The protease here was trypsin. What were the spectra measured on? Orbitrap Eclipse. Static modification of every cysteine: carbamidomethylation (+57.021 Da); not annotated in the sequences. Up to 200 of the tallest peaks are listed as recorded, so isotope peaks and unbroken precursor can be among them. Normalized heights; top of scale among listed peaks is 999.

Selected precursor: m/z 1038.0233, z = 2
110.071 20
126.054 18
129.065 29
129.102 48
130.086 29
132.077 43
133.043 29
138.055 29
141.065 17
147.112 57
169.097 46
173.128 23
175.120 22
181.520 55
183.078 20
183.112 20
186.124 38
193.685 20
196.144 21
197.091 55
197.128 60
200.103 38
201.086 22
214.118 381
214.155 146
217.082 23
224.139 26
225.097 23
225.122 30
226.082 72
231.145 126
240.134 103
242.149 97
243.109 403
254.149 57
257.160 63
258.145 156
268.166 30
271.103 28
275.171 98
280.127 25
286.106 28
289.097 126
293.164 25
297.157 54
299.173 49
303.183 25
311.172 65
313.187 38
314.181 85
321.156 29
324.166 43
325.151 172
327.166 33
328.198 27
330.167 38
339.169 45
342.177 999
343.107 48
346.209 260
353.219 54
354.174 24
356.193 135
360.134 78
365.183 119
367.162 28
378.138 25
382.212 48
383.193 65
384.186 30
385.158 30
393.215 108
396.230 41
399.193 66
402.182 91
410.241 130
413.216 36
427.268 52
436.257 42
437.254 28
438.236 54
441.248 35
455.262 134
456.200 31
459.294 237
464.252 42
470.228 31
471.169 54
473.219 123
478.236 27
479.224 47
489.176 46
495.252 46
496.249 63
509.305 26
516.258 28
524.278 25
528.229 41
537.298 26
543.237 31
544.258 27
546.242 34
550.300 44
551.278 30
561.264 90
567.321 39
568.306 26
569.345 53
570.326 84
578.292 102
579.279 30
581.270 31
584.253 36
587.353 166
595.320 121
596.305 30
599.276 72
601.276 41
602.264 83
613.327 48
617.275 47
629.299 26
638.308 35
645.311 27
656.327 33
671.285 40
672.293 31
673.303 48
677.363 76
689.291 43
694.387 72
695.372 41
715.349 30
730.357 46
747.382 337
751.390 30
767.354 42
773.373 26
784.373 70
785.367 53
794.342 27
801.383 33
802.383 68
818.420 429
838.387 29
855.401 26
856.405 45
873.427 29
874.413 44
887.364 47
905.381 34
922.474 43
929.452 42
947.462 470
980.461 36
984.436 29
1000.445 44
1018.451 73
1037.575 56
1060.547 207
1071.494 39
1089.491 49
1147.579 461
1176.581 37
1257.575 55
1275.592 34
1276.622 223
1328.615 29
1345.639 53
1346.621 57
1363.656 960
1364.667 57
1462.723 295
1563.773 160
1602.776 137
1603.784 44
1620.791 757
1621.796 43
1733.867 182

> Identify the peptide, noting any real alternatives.
VNQIGTVSESIEACQLAQK
Conf.: 99%

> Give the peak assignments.
129.102 → y1-H2O
130.086 → y1-NH3
133.043 → immonium C(cam)
147.112 → y1
183.078 → internal EA-H2O
186.124 → a2
197.091 → b2-NH3
200.103 → internal AQ
201.086 → internal EA
214.118 → b2
214.155 → internal QI-CO
217.082 → internal SE
242.149 → internal QI
243.109 → internal NQ
257.160 → y2-H2O
258.145 → y2-NH3
275.171 → y2
289.097 → internal CQ
299.173 → internal QIG
313.187 → internal QLA
314.181 → a3
324.166 → b3-H2O
325.151 → b3-NH3
328.198 → y3-H2O
330.167 → internal ESI
342.177 → b3
346.209 → y3
356.193 → internal NQI
360.134 → internal ACQ
402.182 → internal CQL
413.216 → internal NQIG
427.268 → a4
437.254 → b4-H2O
438.236 → b4-NH3
441.248 → internal QLAQ
455.262 → b4
459.294 → y4
473.219 → internal ACQL
489.176 → internal EACQ
495.252 → b5-NH3
570.326 → y5-NH3
587.353 → y5
595.320 → b6-H2O
596.305 → b6-NH3
613.327 → b6
694.387 → b7-H2O
695.372 → b7-NH3
730.357 → y6-NH3
747.382 → y6
802.383 → y15-NH3²⁺
818.420 → y7
922.474 → y17-H2O²⁺
929.452 → y8-H2O
947.462 → y8
1060.547 → y9
1147.579 → y10
1276.622 → y11
1345.639 → y12-H2O
1346.621 → y12-NH3
1363.656 → y12
1364.667 → y12 13C
1462.723 → y13
1563.773 → y14
1602.776 → y15-H2O
1603.784 → y15-H2O 13C
1620.791 → y15
1621.796 → y15 13C
1733.867 → y16

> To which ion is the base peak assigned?
It is b3 at m/z 342.177: the first 3 residues (VNQ), charge 1+.

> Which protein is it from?
Enolase 2 (ENO2, Q9BPL7), residues 356 to 374.